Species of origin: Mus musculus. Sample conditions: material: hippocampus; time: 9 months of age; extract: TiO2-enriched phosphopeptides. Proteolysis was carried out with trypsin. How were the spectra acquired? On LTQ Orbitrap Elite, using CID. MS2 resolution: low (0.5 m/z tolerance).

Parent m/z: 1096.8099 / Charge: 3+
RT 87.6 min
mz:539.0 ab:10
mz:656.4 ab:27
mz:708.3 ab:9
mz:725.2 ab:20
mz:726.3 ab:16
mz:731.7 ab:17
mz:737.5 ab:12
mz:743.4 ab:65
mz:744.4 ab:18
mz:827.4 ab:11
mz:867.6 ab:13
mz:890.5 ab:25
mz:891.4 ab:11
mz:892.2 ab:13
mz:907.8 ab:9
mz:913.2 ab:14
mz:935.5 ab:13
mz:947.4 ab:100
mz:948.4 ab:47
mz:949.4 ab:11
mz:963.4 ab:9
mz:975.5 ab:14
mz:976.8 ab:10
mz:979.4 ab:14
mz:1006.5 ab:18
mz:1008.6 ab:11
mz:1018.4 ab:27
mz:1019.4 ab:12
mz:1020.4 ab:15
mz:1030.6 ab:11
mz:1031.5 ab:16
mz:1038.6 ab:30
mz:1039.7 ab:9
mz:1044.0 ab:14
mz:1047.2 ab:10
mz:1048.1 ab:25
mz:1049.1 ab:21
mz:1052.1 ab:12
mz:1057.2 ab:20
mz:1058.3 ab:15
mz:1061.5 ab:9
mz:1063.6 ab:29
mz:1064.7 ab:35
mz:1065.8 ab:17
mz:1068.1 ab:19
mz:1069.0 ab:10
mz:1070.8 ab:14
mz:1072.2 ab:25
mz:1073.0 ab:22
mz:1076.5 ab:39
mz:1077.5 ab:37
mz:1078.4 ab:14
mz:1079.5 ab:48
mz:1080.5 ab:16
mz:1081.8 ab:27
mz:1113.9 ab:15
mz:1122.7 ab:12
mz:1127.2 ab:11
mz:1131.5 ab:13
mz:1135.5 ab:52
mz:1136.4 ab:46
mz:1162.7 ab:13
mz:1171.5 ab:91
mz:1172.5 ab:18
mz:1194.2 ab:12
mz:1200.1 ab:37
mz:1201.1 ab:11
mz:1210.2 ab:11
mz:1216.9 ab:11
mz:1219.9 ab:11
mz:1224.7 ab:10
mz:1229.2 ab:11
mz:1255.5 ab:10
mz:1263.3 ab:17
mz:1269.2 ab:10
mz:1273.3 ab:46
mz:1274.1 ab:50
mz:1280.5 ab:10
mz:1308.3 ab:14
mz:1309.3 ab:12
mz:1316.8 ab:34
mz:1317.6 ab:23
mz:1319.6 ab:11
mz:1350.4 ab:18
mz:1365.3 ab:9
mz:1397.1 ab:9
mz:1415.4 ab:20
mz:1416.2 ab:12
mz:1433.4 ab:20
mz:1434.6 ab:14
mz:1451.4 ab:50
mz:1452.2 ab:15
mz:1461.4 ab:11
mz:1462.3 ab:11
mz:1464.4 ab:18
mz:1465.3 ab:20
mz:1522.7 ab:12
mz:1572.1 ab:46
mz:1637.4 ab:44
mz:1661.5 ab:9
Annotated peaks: 656.4 y6 | 743.4 y7 | 890.5 y8 | 947.4 y9 | 1018.4 y10 | 1131.5 y11 | 725.2 b8 | 935.5 b10 | 1006.5 b11 | 1135.5 b12 | 979.4 b18(2+) | 1079.5 b20(2+) | 1171.5 b22(2+) | 1200.1 b23(2+) | 1273.3 b24(2+) | 1572.1 b30(2+) | 1030.6 b20-98(2+) | 1122.7 b22-98(2+) | 1316.8 b25(2+) or b26-98(2+) | 744.4 y7+i | 891.4 y8+i | 948.4 y9+i | 1019.4 y10+i | 1136.4 b12+i
Peptide: SAPPAGDEPLAETES[Phospho]ES[Phospho]EAELAGFSPVVDVK 0.70; SAPPAGDEPLAET[Phospho]ESES[Phospho]EAELAGFSPVVDVK 0.10; SAPPAGDEPLAET[Phospho]ES[Phospho]ESEAELAGFSPVVDVK 0.05
The site of the modification is ambiguous.
Protein match: Reticulophagy regulator 2 (Retreg2, Q6NS82) | Position in protein: 262-292 | Protein's organism: Mus musculus